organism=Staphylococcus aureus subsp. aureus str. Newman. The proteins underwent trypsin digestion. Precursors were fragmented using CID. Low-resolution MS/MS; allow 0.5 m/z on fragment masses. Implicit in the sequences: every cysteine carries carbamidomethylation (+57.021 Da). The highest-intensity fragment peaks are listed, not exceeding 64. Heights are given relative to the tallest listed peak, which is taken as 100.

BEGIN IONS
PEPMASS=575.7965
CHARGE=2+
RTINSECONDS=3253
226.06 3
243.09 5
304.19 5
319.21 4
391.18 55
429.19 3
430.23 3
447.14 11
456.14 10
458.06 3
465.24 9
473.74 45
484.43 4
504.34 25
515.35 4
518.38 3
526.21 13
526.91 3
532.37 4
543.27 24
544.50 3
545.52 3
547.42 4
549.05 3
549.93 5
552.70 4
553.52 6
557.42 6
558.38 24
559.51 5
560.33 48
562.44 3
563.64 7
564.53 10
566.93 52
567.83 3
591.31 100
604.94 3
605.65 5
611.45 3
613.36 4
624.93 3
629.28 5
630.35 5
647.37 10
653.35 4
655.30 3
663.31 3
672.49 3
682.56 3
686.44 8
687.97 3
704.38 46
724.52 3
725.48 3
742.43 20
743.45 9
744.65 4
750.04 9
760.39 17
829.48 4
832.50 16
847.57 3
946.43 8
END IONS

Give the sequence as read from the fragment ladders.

The precursor sits at m/z 575.7965 with charge 2+, so the neutral mass is 1149.578 Da.

y series, C-terminal residue first, counted from water plus a proton (19.018):
y2 304.19: +285.17 = a gap that fits E + R, or V + W (order open)
y3 391.18: +86.99 = S
y4 504.34: +113.16 = L/I
y5 591.31: +86.97 = S
y6 704.38: +113.07 = L/I
y7 832.50: +128.12 = K/Q
y8 946.43: +113.93 = N
Interval from the last y ion to the full peptide (MH+): 204.16 = a gap that fits F + G, or G + M(+15.99) (order open)

With a proton (1.007) as the starting point, the b ladder from the N-terminus reads:
b? 319.21: +318.20 = an unresolved gap
b? 447.14: +127.93 = K/Q
b? 560.33: +113.19 = L/I
b? 647.37: +87.04 = S
b? 760.39: +113.02 = L/I
b? 847.57: +87.18 = S
From: last b ion; to: whole peptide (MH+ - H2O); difference: 285.01 = a gap that fits E + R, or V + W (order open)

Sequence with mass gaps: <204.16>N(K/Q)LSLS<285.17>. L = Leu or Ile.

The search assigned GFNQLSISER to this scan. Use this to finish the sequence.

GF weighs 204.090, for the gap of 204.16.
ER weighs 285.144, for the gap of 285.17.
Its calculated mass is 1149.578 Da, and the precursor gives 1149.578.

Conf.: firm, 99%
Ions assigned:
304.19,y2
391.18,y3
504.34,y4
591.31,y5
704.38,y6
832.50,y7
946.43,y8
473.74,y8^2
319.21,b3
447.14,b4
560.33,b5
647.37,b6
760.39,b7
847.57,b8
686.44,y6-H2O
429.19,b4-H2O
430.23,b4-NH3
543.27,b5-NH3
629.28,b6-H2O
630.35,b6-NH3
742.43,b7-H2O
829.48,b8-H2O
566.93,p-H2O^2